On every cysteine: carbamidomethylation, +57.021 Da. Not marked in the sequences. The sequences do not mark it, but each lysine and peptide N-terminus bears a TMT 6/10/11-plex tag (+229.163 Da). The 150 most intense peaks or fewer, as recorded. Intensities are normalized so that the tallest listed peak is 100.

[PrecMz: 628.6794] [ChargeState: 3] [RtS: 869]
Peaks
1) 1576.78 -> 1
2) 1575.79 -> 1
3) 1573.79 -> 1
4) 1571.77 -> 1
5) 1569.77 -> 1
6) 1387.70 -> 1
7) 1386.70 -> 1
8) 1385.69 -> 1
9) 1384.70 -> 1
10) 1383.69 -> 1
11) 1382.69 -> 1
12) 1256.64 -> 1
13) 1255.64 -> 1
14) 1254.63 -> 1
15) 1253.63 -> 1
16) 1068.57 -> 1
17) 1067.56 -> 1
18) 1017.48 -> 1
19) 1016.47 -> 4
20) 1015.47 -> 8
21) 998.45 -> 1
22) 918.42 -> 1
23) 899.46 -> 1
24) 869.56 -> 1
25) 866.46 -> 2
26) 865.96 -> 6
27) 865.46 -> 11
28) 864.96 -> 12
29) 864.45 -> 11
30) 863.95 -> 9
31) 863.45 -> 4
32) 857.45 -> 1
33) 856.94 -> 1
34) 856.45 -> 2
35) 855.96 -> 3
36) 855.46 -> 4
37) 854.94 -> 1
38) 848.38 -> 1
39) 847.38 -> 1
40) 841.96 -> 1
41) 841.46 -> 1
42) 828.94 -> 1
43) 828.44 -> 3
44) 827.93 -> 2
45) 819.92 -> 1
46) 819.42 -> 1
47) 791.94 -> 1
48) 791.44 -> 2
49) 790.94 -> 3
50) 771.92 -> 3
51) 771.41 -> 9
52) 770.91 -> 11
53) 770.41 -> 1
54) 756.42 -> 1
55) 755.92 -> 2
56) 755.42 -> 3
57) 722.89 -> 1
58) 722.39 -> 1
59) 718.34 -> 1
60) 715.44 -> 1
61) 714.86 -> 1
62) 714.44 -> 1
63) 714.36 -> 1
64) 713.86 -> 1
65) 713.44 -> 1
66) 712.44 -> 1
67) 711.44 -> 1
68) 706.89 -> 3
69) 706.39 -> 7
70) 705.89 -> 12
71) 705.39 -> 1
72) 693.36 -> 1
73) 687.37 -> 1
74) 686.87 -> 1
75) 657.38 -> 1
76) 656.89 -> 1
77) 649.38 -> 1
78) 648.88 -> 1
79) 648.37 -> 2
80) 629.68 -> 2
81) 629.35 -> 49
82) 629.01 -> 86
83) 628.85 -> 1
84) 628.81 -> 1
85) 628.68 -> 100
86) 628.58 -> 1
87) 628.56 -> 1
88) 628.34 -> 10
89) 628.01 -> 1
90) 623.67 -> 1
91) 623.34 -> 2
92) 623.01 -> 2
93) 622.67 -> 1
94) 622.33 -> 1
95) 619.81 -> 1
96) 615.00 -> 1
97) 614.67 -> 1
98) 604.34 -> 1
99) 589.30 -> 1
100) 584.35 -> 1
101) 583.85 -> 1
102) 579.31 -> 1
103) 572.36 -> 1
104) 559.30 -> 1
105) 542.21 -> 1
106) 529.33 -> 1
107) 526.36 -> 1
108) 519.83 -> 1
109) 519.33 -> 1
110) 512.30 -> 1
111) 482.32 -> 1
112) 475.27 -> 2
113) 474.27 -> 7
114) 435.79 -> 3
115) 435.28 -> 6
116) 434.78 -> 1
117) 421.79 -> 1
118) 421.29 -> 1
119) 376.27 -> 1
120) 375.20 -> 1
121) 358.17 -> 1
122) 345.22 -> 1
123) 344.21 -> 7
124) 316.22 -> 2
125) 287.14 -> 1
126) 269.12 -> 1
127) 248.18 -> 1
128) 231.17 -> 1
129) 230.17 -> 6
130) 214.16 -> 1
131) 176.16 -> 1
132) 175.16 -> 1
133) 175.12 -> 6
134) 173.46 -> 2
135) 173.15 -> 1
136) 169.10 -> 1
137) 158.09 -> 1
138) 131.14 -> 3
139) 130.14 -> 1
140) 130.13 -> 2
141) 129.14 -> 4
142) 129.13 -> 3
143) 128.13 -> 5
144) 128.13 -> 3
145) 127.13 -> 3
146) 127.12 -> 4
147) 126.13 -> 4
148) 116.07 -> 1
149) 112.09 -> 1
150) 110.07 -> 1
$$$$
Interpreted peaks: 175.12 = y1 +R, 375.20 = y3 +AE, 474.27 = y4 +V, 589.30 = y5 +D, 718.34 = y6 +E, 847.38 = y7 +E, 918.42 = y8 +A, 1015.47 = y9 +P, 686.87 = y10^2+ +K, 722.39 = y11^2+ +A, 770.91 = y12^2+ +P, 344.21 = b1 +N, 512.30 = b3 +PA, 869.56 = b4 +K, 435.28 = b4^2+, 519.33 = b6^2+ +PA, 583.85 = b7^2+ +E, 648.37 = b8^2+ +E, 705.89 = b9^2+ +D, 755.42 = b10^2+ +V, 790.94 = b11^2+ +A, 855.46 = b12^2+ +E, 158.09 = y1-17, 287.14 = y2-17, 358.17 = y3-17, 998.45 = y9-17, 316.22 = a1, 622.67 = parent-18^3+, 623.01 = parent-17^3+, 628.68 = parent^3+, 169.10 = int. PA, 526.36 = int. PAK, 542.21 = int. PAEED, 112.09 = immonium R-17, 230.17 = tag ion, 126.13 = reporter ion, 127.12 = reporter ion, 127.13 = reporter ion, 128.13 = reporter ion, 128.13 = reporter ion, 129.13 = reporter ion, 129.14 = reporter ion, 130.13 = reporter ion, 130.14 = reporter ion, 131.14 = reporter ion, 231.17 = tag ion iso1, 345.22 = b1 iso1, 435.79 = b4^2+ iso1, 475.27 = y4 iso1, 519.83 = b6^2+ iso1, 584.35 = b7^2+ iso1, 623.34 = parent-17^3+ iso1, 623.67 = parent-17^3+ iso2, 629.01 = parent^3+ iso1, 629.35 = parent^3+ iso2, 629.68 = parent^3+ iso3, 648.88 = b8^2+ iso1, 649.38 = b8^2+ iso2, 687.37 = y10^2+ iso1, 706.39 = b9^2+ iso1, 706.89 = b9^2+ iso2, 722.89 = y11^2+ iso1, 755.92 = b10^2+ iso1, 756.42 = b10^2+ iso2, 771.41 = y12^2+ iso1, 771.92 = y12^2+ iso2, 791.44 = b11^2+ iso1, 791.94 = b11^2+ iso2, 848.38 = y7 iso1, 855.96 = b12^2+ iso1, 856.45 = b12^2+ iso2, 1016.47 = y9 iso1, 1017.48 = y9 iso2
Suggested sequence: NPAKPAEEDVAER (confident)
Modified residues: only the fixed ones
Chemical formula: C75[13C]8H136N20[15N]2O27
Calculated monoisotopic mass: 1883.0154 Da
Intensity explained: 79%
Cleavages seen: 12 of 12

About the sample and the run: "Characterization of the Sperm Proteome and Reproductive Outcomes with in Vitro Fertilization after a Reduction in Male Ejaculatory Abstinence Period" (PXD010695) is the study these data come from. The sample analysed here came from Homo sapiens. The sample: material: sperm from semen; clinical group: normal. The digest was prepared with trypsin. Mass spectrometer: Orbitrap Fusion. Fragmentation method: HCD.